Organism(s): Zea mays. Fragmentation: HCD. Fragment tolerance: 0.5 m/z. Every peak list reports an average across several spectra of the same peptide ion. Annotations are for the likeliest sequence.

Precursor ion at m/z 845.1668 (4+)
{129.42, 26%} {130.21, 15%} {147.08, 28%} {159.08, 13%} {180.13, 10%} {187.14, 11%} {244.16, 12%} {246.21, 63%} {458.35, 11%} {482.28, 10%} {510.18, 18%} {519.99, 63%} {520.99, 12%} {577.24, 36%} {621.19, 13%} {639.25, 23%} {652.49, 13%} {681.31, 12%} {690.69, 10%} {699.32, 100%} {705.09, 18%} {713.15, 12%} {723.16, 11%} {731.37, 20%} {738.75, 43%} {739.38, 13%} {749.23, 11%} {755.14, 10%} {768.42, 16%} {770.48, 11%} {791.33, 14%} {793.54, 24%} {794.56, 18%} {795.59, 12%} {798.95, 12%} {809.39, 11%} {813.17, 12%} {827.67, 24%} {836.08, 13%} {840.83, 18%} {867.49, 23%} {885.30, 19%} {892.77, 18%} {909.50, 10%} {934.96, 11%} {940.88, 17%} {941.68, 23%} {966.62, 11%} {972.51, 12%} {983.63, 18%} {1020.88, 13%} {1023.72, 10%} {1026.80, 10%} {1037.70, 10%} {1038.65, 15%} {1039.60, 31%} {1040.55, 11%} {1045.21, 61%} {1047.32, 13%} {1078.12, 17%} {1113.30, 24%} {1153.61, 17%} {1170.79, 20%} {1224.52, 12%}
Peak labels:
147.08 → y(1) +K
246.21 → y(2) +V
458.35 → y(4) +PD
1038.65 → y(9)
519.99 → y(9)++
699.32 → y(12)++ +EDD
827.67 → y(14)++ +KQ
885.30 → y(15)++ +D
941.68 → y(16)++ +I
892.77 → y(24)+++
1026.80 → y(28)+++
187.14 → b(2) +DA
1224.52 → b(12)
749.23 → b(15)++ +NGT
1170.79 → b(22)++
1045.21 → b(29)+++
159.08 → a(2)
577.24 → b(11)++ or y(10)++
1113.30 → y(20)++ or b(21)++
1153.61 → y(10) or b(11)
Peptide: DANEESGHTVLANGTIDKQEDDIRPLTPDVK, probability 99%
Bond coverage: 12 of 30